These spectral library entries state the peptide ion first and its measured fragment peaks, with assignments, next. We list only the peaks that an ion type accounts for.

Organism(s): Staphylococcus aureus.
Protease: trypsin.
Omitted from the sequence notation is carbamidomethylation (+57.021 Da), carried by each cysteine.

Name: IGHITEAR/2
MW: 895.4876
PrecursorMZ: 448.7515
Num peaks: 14
86.097 39 imm L/I
110.072 93 imm H
175.119 11 y1+
195.088 30 internal GH
223.155 21 internal HI-CO
246.156 43 y2+
251.150 13 internal HI
308.172 61 b3+
363.699 100 y6++
392.210 66 y7++
439.747 7 parent-H2O++
476.247 73 y4+
589.332 61 y5+
783.412 8 y7+
Match probability: 0.99

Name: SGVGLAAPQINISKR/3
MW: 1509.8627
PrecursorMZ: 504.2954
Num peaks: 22
143.118 10 internal GL-CO
145.061 8 b2+
171.113 17 internal GL
175.119 10 y1+
226.119 16 b3-H2O+
242.150 42 internal QI
244.130 9 b3+
301.151 8 b4+
313.188 9 internal GLAA
339.204 6 internal PQI
390.245 7 y3+
478.288 100 y8++
513.807 26 y9++
549.325 18 y10++
617.372 20 y5+
625.860 8 y12-NH3++
634.378 20 y12++
730.458 19 y6+
858.516 10 y7+
955.569 68 y8+
1026.604 8 y9+
1097.644 6 y10+
Match probability: 0.99

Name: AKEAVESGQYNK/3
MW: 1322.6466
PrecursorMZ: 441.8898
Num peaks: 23
101.071 19 imm Q
102.055 70 imm E
129.103 100 y1-H2O+
130.086 11 y1-NH3+
136.075 23 imm Y
147.113 19 y1+
186.088 18 internal GQ
200.139 12 b2+
244.129 12 y2-NH3+
261.156 34 y2+
273.119 18 internal SGQ
300.154 12 internal EAV
329.183 13 b3+
400.218 32 b4+
424.219 51 y3+
471.294 10 a5+
499.289 31 b5+
535.251 19 y4-NH3+
552.275 10 y4+
609.299 37 y5+
696.334 47 y6+
807.363 20 y7-H2O+
825.371 12 y7+
Match probability: 0.99